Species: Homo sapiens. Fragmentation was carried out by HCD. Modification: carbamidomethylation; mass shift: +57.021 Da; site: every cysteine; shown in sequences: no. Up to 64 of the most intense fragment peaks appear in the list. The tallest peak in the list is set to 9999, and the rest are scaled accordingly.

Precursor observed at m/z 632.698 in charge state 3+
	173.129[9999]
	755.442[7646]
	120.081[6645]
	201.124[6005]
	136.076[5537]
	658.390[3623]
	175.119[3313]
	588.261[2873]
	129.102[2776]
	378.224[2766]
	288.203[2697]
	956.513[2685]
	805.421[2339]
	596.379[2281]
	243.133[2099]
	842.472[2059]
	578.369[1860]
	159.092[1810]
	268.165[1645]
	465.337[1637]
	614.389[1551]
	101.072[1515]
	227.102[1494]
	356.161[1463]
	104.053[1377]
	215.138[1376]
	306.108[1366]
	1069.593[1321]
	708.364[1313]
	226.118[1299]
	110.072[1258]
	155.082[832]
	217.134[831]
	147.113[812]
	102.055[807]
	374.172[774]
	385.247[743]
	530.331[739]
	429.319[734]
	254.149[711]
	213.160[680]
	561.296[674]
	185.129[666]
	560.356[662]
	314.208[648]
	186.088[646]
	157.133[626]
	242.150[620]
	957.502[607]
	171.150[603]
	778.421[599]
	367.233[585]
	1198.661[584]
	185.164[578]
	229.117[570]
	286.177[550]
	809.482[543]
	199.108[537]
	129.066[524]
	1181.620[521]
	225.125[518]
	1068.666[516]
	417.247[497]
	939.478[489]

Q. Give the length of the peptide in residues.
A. 18 residues.

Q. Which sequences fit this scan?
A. {"TVLATVLELNSPGAIELR": "firm"}

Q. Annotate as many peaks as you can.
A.
175.12 → y1
288.20 → y2
417.25 → y3
530.33 → y4
658.39 → y6
755.44 → y7
378.22 → y7^2
842.47 → y8
956.51 → y9
1069.59 → y10
201.12 → b2
314.21 → b3
385.25 → b4
1181.62 → y11-NH3
367.23 → b4-H2O
809.48 → b8-H2O
173.13 → a2
101.07 → int. GA-CO
129.07 → int. GA
155.08 → int. PG
157.13 → int. LA-CO
185.13 → int. LA
185.16 → int. VL-CO
213.16 → int. VL
215.14 → int. LE-CO
225.13 → int. LE-H2O
226.12 → int. PGA
242.15 → int. GAI
243.13 → int. LE
268.17 → int. LAT-H2O
286.18 → int. LAT
102.06 → Imm-E

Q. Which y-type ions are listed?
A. y1, y2, y3, y4, y6, y7, y8, y9 and y10.

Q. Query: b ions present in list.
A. b2, b3 and b4.

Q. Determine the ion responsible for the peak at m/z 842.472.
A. The signal at m/z 842.472 corresponds to y8, namely the last 8 residues (SPGAIELR), charge 1+.